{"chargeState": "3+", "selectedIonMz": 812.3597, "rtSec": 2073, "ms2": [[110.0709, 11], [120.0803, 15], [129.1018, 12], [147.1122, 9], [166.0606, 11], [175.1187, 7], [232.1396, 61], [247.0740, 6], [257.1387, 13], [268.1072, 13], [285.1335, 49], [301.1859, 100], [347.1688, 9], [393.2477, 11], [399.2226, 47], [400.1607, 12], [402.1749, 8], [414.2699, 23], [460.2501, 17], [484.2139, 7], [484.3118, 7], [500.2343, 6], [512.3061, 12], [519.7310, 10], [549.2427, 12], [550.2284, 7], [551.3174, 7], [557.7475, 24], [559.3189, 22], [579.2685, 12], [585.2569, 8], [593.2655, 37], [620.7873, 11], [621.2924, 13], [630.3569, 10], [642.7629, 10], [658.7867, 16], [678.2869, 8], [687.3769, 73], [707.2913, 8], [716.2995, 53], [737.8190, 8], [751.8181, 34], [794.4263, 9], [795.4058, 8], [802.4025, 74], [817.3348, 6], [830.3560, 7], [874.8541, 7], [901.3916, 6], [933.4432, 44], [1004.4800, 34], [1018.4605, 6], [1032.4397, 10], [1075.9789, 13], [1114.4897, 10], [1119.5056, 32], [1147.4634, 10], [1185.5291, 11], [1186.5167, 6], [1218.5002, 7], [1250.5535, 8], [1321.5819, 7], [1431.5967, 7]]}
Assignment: FHDKRDAEDAMDAMDGAVLDGR
Match confidence: almost certain
Elemental formula: C99H155N31O37S2; Precursor error: -2.8 ppm; Neutral mass: 2434.057 Da
Interpreted peaks: y1 +R (175.1187) | y2 +G (232.1396) | y3 +D (347.1688) | y4 +L (460.2501) | y5 +V (559.3189) | y6 +A (630.3569) | y7 +G (687.3769) | y8 +D (802.4025) | y9 +M (933.4432) | y10 +A (1004.4800) | y11 +D (1119.5056) | y12 +M (1250.5535) | y13 +A (1321.5819) | y19^2 (1018.4605) | y20^2 +D (1075.9789) | b2 +FH (285.1335) | b3 +D (400.1607) | b8^2 (500.2343) | b9 +D (1114.4897) | b9^2 (557.7475) | b10 +A (1185.5291) | b10^2 (593.2655) | b11^2 +M (658.7867) | b12 +D (1431.5967) | b12^2 (716.2995) | b13^2 +A (751.8181) | b14^2 +M (817.3348) | b15^2 +D (874.8541) | b12-H2O^2 (707.2913) | a2 (257.1387) | int(MD) (247.0740) | int(AVLD) (399.2226) | Imm-H (110.0709) | Imm-F (120.0803)

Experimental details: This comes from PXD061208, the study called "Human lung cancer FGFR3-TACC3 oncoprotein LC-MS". Organism of origin: Homo sapiens. Sample details: strain: A549; material: cell lysate immunoprecipitate; genotype: FGFR3 overexpression; extract: anti-FLAG immunoprecipitation. Digestion was done with trypsin. Spectra were acquired by HCD fragmentation; the instrument was Orbitrap Exploris 480.